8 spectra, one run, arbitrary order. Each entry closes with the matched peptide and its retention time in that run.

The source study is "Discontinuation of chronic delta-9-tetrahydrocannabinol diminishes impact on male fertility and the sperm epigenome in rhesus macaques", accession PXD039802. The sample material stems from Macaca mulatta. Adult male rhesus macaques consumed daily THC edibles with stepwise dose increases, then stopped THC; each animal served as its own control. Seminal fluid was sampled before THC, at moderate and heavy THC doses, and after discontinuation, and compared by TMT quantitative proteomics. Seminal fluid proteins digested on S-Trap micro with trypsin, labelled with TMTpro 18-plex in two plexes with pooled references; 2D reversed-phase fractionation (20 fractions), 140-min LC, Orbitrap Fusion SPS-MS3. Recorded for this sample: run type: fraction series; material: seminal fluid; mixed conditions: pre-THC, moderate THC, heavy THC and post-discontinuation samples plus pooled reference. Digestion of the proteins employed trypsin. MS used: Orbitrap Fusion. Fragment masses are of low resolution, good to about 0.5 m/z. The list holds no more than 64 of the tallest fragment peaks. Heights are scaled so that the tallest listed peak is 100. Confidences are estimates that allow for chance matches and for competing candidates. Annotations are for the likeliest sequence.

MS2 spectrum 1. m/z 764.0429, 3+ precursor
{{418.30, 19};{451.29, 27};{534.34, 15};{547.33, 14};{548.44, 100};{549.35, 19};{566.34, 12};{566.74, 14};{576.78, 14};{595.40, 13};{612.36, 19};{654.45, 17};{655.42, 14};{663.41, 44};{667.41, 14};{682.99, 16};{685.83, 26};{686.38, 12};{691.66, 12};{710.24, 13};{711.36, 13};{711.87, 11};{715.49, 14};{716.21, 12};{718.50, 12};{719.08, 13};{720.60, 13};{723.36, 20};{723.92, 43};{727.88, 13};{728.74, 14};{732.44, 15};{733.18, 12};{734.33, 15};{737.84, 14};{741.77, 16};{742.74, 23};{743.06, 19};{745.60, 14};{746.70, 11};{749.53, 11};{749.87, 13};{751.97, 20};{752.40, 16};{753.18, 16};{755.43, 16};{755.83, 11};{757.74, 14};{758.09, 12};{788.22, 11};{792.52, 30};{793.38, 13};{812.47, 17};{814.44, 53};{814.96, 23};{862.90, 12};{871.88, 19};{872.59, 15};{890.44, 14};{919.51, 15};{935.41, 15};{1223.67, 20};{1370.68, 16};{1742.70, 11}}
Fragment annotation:
451.29 y1
548.44 y2
663.41 y3
792.52 y4
534.34 y6++
418.30 b1
749.53 b4
576.78 b7++
1223.67 b8
612.36 b8++
1370.68 b9
685.83 b9++
749.87 b10++
814.44 b11++
1742.70 b12
871.88 b12++
862.90 b12-H2O++
758.09 p-H2O+++
549.35 y2 isotope
793.38 y4 isotope
Putative IDs:
1. (tmtpro)-ISEDENC(cam)AFQEDPK(tmtpro) (high)
Elution time: 66.2 minutes

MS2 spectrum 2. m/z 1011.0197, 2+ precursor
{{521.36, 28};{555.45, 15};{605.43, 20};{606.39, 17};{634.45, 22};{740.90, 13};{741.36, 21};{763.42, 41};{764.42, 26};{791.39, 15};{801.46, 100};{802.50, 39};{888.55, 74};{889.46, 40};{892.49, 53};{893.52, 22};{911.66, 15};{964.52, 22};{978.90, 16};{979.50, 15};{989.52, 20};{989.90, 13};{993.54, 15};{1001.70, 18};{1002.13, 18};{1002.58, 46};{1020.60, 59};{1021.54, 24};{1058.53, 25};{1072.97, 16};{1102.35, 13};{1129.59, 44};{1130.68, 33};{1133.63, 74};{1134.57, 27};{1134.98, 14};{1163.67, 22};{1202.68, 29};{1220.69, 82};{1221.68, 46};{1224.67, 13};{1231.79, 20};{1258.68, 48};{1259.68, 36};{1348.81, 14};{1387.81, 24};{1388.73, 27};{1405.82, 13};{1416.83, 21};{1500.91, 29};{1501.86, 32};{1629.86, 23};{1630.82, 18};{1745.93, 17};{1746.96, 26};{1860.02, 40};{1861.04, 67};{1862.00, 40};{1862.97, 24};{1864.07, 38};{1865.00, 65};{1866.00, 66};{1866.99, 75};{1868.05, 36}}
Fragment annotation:
605.43 y5
801.46 y7
888.55 y8
1001.70 y9
1129.59 y10
1258.68 y11
1387.81 y12
1500.91 y13
1629.86 y14
521.36 b2
634.45 b3
763.42 b4
892.49 b5
1020.60 b6
1133.63 b7
1220.69 b8
1416.83 b10
1745.93 b13
1202.68 b8-H2O
1002.13 p-H2O++
764.42 b4 isotope
802.50 y7 isotope
889.46 y8 isotope
893.52 b5 isotope
1021.54 b6 isotope
1130.68 y10 isotope
1134.57 b7 isotope
1221.68 b8 isotope
1259.68 y11 isotope
1501.86 y13 isotope
1630.82 y14 isotope
Putative IDs:
1. (tmtpro)-SELEEQLSPVAEETR (high)
Elution time: 71.7 minutes

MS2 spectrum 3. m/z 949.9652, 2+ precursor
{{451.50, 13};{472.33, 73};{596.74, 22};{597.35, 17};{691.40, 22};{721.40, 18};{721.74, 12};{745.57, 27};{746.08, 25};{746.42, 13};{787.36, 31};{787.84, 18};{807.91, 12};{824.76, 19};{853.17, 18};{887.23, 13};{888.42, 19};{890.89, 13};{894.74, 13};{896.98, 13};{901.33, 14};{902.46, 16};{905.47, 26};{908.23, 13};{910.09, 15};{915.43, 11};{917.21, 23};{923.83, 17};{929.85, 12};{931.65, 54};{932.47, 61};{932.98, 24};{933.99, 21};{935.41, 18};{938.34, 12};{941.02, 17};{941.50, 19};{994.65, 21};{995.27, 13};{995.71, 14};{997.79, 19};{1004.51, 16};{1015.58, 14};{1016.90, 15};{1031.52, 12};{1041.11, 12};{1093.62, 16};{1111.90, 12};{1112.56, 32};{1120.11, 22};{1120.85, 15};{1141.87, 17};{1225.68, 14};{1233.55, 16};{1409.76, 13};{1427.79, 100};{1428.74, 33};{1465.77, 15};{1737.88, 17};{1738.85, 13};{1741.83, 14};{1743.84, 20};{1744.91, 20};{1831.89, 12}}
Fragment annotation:
472.33 y4
787.36 y7
902.46 y8
1031.52 y9
1465.77 y13
721.40 b4
997.79 b6
1112.56 b7
1225.68 b8
1427.79 b10
1409.76 b10-H2O
941.02 p-H2O++
1428.74 b10 isotope
Putative IDs:
1. (tmtpro)-ESTVFEDLSDPAER (high)
Elution time: 85.4 minutes

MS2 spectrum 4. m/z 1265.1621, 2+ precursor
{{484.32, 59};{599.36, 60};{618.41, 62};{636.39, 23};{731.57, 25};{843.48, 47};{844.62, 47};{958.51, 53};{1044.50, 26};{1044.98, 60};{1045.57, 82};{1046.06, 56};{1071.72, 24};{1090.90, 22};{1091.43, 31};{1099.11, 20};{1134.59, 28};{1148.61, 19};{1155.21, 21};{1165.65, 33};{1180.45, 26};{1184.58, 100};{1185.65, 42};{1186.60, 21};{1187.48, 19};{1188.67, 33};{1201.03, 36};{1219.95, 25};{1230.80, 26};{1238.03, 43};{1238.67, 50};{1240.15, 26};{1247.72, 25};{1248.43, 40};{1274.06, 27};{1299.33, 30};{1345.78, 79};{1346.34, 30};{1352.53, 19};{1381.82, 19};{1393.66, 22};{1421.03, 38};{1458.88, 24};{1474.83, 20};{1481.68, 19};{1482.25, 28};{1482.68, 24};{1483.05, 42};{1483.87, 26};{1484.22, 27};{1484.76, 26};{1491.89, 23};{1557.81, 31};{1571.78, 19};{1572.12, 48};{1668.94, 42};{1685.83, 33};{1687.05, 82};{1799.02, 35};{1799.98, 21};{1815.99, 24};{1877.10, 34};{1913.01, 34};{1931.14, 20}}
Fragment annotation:
484.32 y4
599.36 y5
843.48 y7
958.51 y8
1071.72 y9
1184.58 y10
1557.81 y13
1685.83 y14
1799.02 y15
618.41 b3
731.57 b4
844.62 b5
1230.80 b8
1345.78 b9
1458.88 b10
1572.12 b11
1687.05 b12
1815.99 b13
1931.14 b14
1913.01 b14-H2O
1185.65 y10 isotope
1799.98 y15 isotope
Putative IDs:
1. (tmtpro)-ALEILQEEDLIDEDDIPVR (high)
Elution time: 113.9 minutes

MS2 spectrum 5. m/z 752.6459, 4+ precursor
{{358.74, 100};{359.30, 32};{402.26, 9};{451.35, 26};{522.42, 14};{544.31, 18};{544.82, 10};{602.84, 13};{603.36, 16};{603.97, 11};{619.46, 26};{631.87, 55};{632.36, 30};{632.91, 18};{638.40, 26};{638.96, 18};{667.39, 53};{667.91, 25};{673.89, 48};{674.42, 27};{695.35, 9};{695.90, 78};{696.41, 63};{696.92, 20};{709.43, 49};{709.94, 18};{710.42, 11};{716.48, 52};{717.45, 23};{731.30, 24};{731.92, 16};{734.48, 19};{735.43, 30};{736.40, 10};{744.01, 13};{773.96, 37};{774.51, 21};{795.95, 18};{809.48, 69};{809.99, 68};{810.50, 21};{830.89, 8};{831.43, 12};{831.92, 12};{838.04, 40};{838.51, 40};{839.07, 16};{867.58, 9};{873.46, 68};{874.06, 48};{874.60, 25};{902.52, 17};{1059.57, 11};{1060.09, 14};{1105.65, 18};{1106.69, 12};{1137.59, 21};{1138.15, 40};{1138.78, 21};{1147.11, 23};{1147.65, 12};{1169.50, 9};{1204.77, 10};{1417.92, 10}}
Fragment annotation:
451.35 y1
522.42 y2
619.46 y3
716.48 y4
358.74 y4++
402.26 y5++
631.87 y10++
667.39 y11++
695.90 y12++
731.30 y13++
795.95 y14++
831.43 y15++
1105.65 b8
1204.77 b9
1417.92 b12
773.96 b13++
809.48 b14++
838.04 b15++
873.46 b16++
1137.59 b22-H2O++
1059.57 b20++ or y8-NH3
717.45 y4 isotope
1106.69 b8 isotope
Putative IDs:
1. (tmtpro)-EVTEAATVVAAAEAGAGEDASSPPAK(tmtpro) (high)
Elution time: 94.7 minutes

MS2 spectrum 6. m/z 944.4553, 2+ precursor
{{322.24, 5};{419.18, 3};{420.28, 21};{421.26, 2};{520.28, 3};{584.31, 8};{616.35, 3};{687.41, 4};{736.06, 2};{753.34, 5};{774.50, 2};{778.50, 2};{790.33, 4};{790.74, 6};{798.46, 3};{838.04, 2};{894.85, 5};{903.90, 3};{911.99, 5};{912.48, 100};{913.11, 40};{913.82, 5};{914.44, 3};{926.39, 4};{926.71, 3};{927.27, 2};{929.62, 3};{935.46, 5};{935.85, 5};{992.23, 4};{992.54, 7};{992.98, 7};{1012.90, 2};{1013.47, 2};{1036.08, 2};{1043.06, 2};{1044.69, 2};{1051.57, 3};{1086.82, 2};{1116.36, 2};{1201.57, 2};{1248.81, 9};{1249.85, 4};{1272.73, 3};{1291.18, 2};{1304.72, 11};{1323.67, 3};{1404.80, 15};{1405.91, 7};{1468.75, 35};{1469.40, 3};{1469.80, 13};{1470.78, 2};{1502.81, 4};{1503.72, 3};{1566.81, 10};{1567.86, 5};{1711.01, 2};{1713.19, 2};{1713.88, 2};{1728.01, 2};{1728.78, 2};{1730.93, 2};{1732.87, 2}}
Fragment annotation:
322.24 y2
584.31 y4
926.39 y7
1013.47 y8
1201.57 y10
1272.73 y11
1468.75 y13
420.28 b1
616.35 b3
687.41 b4
774.50 b5
1304.72 b10
1566.81 b12
1713.88 b13
419.18 y3-H2O
935.46 p-H2O++
421.26 b1 isotope
1567.86 b12 isotope
Putative IDs:
1. (tmtpro)-DPVASTSNLDM(ox)DFR (high)
Elution time: 69.1 minutes

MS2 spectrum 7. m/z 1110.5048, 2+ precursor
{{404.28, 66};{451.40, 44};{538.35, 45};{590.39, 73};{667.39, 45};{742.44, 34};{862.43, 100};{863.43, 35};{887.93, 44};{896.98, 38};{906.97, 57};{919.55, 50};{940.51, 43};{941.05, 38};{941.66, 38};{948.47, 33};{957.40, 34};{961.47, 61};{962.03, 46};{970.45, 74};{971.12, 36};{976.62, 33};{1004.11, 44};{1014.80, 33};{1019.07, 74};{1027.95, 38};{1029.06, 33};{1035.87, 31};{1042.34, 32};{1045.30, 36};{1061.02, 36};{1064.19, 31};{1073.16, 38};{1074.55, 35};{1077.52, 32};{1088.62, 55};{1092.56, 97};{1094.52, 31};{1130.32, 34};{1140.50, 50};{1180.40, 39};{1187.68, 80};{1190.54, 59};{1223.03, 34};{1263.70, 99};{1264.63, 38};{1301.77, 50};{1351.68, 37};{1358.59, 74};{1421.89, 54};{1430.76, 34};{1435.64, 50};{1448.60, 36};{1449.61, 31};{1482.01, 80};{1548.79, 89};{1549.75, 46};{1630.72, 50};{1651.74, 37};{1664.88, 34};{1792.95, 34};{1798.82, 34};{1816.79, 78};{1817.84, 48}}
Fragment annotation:
957.40 y8
1358.59 y13
1630.72 y16
1816.79 y17
404.28 b1
590.39 b2
862.43 b5
919.55 b6
976.62 b7
1263.70 b10
1435.64 b12
1548.79 b13
1792.95 b15
1088.62 b8-NH3
863.43 b5 isotope
1264.63 b10 isotope
1549.75 b13 isotope
1817.84 y17 isotope
Putative IDs:
1. (tmtpro)-VWGSQGGEGTGDLDEFDF (high)
Elution time: 118.2 minutes

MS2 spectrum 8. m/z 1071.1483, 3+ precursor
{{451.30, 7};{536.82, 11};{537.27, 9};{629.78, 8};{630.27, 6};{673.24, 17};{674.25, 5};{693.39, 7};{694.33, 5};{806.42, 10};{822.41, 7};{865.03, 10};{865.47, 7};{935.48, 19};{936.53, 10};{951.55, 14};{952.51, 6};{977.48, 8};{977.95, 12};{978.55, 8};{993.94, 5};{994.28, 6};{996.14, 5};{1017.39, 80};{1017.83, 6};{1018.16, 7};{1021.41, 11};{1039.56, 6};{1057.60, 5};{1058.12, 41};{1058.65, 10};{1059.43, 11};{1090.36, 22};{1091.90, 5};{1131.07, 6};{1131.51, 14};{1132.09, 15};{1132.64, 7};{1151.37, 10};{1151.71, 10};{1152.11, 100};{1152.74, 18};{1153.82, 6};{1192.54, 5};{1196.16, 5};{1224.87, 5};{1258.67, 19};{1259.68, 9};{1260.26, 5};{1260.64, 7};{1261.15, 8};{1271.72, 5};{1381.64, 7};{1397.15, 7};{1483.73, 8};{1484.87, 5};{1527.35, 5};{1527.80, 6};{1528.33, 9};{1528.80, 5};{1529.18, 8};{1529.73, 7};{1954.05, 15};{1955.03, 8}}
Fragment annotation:
451.30 y1
693.39 y3
822.41 y4
951.55 y5
1483.73 y9
1954.05 y13
977.48 y13++
806.42 b4
935.48 b5
536.82 b6++
1258.67 b7
629.78 b7++
865.03 b11++
1131.07 b15++
1260.26 b17++
936.53 b5 isotope
952.51 y5 isotope
1259.68 b7 isotope
1955.03 y13 isotope
Putative IDs:
1. (tmtpro)-DTWVEHWPEEDEC(cam)QDEENQK(tmtpro) (high)
Elution time: 74.9 minutes